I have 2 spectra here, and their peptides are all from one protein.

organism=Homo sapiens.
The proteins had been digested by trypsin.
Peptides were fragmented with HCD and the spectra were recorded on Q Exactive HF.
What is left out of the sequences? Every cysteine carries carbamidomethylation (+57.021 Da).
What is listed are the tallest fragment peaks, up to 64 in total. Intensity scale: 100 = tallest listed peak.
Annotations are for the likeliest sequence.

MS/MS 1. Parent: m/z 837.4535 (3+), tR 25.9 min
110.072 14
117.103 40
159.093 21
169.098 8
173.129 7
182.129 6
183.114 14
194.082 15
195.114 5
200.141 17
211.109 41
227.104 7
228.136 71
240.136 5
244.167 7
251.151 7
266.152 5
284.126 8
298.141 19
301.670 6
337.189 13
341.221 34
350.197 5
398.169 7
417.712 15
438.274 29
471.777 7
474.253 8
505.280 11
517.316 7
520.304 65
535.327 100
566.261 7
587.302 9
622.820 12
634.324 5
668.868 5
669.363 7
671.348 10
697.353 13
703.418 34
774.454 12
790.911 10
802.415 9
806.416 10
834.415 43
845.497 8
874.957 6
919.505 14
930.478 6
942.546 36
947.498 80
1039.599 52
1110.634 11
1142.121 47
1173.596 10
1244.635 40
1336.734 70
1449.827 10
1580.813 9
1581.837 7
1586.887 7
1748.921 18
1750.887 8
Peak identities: y2 +PK (244.17), y3 +P (341.22), y4 +P (438.27), y5 +P (535.33), y7 +PA (703.42), y8 +A (774.45), y9 +A (845.50), y10 +P (942.55), y10++ (471.78), y11 +P (1039.60), y11++ (520.30), y12 +A (1110.63), y14 +PE (1336.73), y14++ (668.87), y15 +L (1449.83), y16 +H (1586.89), y23++ (1142.12), b2 +VQ (228.14), b2-NH3 (211.11), a2 (200.14), int AP (169.10), int PP (195.11), int PE (227.10), int PAA (240.14), int LH (251.15), int APP (266.15), int PGE (284.13), int PEA (298.14), int APPA (337.19), int PGEN (398.17), int PPAAPA (505.28), imm. H (110.07)
Likeliest peptide: VQPGENSVLHLPEAPPAAPAPPPPK
How sure: very high
Lower-ranked matches: none

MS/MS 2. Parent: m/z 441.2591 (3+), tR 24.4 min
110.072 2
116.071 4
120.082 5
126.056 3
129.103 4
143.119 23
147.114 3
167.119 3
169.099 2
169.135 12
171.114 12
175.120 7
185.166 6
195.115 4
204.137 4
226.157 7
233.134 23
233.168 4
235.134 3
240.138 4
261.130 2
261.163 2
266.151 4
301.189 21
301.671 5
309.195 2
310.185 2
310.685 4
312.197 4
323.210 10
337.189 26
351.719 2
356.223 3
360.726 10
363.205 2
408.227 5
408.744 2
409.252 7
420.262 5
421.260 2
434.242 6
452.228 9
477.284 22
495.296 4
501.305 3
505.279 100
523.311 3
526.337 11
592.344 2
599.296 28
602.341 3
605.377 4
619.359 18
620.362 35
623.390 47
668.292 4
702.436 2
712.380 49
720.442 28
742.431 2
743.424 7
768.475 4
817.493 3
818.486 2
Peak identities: y1 +K (147.11), y2 +G (204.14), y3 +P (301.19), y5 +PK (526.34), y6 +P (623.39), y6++ (312.20), y7 +P (720.44), y7++ (360.73), y8 +P (817.49), y8++ (409.25), b2 +PP (195.12), b3 +A (266.15), b4 +A (337.19), b5 +P (434.24), b6 +A (505.28), y1-H2O (129.10), a2 (167.12), a4 (309.20), a6 (477.28), int PA (169.10), int PK (226.16), int PAA (240.14), int PPK (323.21), int PAPP (363.21), int PAAPA (408.23), int PPPK (420.26)
Likeliest peptide: PPAAPAPPPPKPGK
How sure: very high
Lower-ranked matches: none

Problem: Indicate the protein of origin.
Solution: V-set and transmembrane domain-containing protein 2-like protein (VSTM2L, Q96N03).

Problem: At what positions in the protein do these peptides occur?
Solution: VQPGENSVLHLPEAPPAAPAPPPPK (163-187), PPAAPAPPPPKPGK (177-190).

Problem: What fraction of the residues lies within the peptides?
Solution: The coverage comes to 28 of 204 residues, or 14%.